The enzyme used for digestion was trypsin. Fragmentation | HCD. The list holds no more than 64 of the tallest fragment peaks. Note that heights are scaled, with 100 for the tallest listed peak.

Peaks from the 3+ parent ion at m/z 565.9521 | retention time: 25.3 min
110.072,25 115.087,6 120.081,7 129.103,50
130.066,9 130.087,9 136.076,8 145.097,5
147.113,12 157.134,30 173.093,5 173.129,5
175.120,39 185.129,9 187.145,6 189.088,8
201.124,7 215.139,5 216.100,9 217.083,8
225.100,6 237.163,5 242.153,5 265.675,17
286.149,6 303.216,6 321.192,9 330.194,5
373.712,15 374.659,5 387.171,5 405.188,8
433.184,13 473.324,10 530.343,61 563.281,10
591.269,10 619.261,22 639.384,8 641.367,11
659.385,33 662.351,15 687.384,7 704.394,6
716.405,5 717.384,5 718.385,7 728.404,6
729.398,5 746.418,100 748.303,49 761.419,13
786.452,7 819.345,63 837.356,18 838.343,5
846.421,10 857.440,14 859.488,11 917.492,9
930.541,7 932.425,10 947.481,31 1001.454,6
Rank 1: EPSHWEAISEGGLKR (firm)
Molecular formula: C74H114N22O24 | Calculated monoisotopic mass: 1694.8376 Da | Precursor error: -1.9 ppm | Explained intensity: 64% | Precursor neutral mass: 1694.834 Da
Marked peaks: 175.120 = y1; 303.216 = y2; 473.324 = y4; 237.163 = y4^2; 530.343 = y5; 265.675 = y5^2; 659.385 = y6; 330.194 = y6^2; 746.418 = y7; 373.712 = y7^2; 930.541 = y9; 837.356 = b7; 321.192 = y6-18^2; 728.404 = y7-18; 729.398 = y7-17; 433.184 = b4-18; 619.261 = b5-18; 748.303 = b6-18; 374.659 = b6-18^2; 819.345 = b7-18; 932.425 = b8-18; 157.134 = int AI-28; 173.129 = int IS-28; 185.129 = int AI; 189.088 = int SE-28; 201.124 = int IS; 217.083 = int SE; 225.100 = int SH; 110.072 = imm. H